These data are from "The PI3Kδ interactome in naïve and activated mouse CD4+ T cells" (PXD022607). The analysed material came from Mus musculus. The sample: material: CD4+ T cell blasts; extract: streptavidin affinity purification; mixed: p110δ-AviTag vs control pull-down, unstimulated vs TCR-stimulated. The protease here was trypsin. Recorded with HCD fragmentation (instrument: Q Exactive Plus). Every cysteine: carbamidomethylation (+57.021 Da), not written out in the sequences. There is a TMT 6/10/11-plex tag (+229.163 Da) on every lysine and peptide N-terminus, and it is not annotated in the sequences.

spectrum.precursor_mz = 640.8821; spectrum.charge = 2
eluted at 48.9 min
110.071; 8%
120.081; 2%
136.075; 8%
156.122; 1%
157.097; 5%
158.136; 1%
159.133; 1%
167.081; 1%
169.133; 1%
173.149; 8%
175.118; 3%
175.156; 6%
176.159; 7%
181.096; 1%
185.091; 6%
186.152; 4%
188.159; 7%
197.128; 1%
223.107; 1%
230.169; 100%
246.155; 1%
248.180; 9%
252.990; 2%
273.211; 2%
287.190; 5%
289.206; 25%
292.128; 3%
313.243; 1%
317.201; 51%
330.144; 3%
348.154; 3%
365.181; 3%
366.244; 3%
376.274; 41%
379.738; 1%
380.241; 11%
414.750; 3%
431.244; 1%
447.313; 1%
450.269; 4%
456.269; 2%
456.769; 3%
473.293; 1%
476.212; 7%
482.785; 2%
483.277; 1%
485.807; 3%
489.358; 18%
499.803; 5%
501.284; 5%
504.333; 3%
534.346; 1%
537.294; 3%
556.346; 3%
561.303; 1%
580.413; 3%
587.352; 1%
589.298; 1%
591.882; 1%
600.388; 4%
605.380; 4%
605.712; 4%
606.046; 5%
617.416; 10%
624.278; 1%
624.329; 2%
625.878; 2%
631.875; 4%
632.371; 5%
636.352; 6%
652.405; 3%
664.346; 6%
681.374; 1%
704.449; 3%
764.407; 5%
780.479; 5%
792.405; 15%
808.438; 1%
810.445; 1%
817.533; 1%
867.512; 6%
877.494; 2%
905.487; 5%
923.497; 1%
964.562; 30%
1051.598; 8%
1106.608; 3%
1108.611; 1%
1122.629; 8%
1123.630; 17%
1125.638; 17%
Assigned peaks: Imm-Y 136.08 | int. PS-CO 157.10 | int. PS-H2O 167.08 | int. PS 185.09 | intact tag 230.17 | a1 289.21 | int. YQ 292.13 | b1 317.20 | int. PSY-H2O 330.14 | int. PSY 348.15 | y1 376.27 | a3 473.29 | int. PSYQ 476.21 | y6²⁺ 482.79 | b3-H2O 483.28 | y2 489.36 | b3 501.28 | int. PSYQI 589.30 | y3-NH3 600.39 | y3 617.42 | p-H2O²⁺ 631.88 | p-NH3²⁺ 632.37 | a4 636.35 | b4 664.35 | a5 764.41 | y4 780.48 | b5 792.41 | y5 867.51 | a6 877.49 | b6 905.49 | y6 964.56
Candidate: SPSYQIK
Match confidence: very high
Alternatives: none close
Mods: only the fixed ones
Chemical formula: C53[13C]8H99N11[15N]2O16
Theoretical neutral mass: 1279.7542 Da
Error: -3.5 ppm
Backbone bonds with an ion: 6 of 6
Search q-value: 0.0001
Source protein: Anaphase-promoting complex subunit 1 (Anapc1, P53995)